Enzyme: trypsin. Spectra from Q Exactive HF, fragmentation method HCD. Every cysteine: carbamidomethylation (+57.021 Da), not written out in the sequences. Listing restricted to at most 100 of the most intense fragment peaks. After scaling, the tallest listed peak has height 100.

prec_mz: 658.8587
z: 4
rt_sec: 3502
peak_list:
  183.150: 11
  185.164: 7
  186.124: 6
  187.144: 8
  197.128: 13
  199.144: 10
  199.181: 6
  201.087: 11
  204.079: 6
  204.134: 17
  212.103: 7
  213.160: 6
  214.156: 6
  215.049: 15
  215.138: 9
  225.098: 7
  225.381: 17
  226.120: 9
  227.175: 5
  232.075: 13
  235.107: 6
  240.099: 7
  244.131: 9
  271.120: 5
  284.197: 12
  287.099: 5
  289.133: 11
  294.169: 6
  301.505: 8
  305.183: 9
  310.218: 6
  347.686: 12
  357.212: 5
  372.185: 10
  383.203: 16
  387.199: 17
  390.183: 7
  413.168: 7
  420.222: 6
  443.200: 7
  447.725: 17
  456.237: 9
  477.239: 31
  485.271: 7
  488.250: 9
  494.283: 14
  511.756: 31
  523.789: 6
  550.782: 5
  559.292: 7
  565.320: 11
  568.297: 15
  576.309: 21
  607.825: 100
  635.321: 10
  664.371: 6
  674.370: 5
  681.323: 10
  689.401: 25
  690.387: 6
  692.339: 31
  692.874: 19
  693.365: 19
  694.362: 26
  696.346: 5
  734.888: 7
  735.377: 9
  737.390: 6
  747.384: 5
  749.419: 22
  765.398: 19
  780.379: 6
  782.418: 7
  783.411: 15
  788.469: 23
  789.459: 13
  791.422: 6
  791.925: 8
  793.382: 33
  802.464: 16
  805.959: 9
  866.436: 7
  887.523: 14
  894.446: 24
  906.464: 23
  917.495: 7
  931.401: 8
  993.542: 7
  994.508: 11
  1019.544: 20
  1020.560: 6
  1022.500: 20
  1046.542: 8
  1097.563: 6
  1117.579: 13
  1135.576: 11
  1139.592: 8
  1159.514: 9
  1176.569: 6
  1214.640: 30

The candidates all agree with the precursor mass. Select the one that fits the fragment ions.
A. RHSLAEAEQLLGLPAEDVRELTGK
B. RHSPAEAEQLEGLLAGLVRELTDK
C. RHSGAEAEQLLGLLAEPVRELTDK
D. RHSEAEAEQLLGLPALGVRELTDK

Option: A; peptide: RHSLAEAEQLLGLPAEDVRELTGK. Tally of matched b and y ions: 26 for A, 1 for B, 2 for C and 2 for D.

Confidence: high, 99%
Identified fragments: 607.825 = y11 2+, 511.756 = b9 2+, 1214.640 = y11, 694.362 = b6, 894.446 = b8, 749.419 = y14 2+, 1022.500 = b9, 765.398 = b7, 692.874 = y13 2+, 204.134 = y2, 447.725 = b8 2+, 383.203 = b7 2+, 802.464 = y7, 568.297 = b10 2+, 494.283 = b4, 1117.579 = y10, 284.197 = int. LLG, 347.686 = b6 2+, 565.320 = b5, 1135.576 = b10, 994.508 = a9, 305.183 = y3, 805.959 = y15 2+, 1046.542 = y9, 413.168 = int. PAED, 917.495 = y8, 559.292 = y10 2+, 186.124 = y2-H2O, 664.371 = y12 2+, 294.169 = b2, 747.384 = b7-H2O, 550.782 = y10-NH3 2+